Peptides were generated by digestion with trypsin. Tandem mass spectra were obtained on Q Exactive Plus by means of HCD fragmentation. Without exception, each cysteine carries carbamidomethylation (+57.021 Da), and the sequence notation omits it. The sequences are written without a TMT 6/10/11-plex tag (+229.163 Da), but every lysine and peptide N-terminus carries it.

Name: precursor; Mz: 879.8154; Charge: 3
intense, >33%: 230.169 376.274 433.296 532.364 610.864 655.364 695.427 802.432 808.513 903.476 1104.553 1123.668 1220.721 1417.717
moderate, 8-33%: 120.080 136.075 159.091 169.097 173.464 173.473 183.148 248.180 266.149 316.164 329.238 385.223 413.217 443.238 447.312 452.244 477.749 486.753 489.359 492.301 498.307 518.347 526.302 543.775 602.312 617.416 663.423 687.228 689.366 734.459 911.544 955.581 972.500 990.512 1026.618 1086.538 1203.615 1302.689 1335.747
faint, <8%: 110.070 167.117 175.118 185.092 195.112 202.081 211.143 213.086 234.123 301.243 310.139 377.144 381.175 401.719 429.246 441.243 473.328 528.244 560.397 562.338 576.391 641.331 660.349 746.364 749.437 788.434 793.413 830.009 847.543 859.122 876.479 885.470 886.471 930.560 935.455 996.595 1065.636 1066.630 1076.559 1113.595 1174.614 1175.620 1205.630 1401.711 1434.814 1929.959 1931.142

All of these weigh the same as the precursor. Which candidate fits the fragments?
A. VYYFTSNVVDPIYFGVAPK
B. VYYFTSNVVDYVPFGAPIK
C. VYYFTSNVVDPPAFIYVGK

Choose C, VYYFTSNVVDPPAFIYVGK. Counting the matched b and y ions gives 18 for A, 16 for B and 23 for C.

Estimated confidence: 99%
Fragment annotation:
120.080: imm. F
136.075: imm. Y
167.117: PP-CO internal
169.097: PA internal
185.092: DP-CO internal
195.112: PP internal
202.081: SN internal
213.086: DP internal
230.169: intact tag
266.149: PPA internal
301.243: a1
310.139: DPP internal
316.164: PAF internal
329.238: b1
376.274: y1
381.175: DPPA internal
413.217: PPAF internal
429.246: PAFI internal
433.296: y2
492.301: b2
526.302: PPAFI internal
532.364: y3
562.338: y8(2+)
610.864: y9(2+)
655.364: b3
689.366: PPAFIY internal
695.427: y4
802.432: b4
808.513: y5
885.470: b5-H2O
903.476: b5
955.581: y6
972.500: b6-H2O
990.512: b6
1026.618: y7
1076.559: a7
1086.538: b7-H2O
1104.553: b7
1123.668: y8
1175.620: a8
1203.615: b8
1220.721: y9
1302.689: b9
1335.747: y10
1417.717: b10
1434.814: y11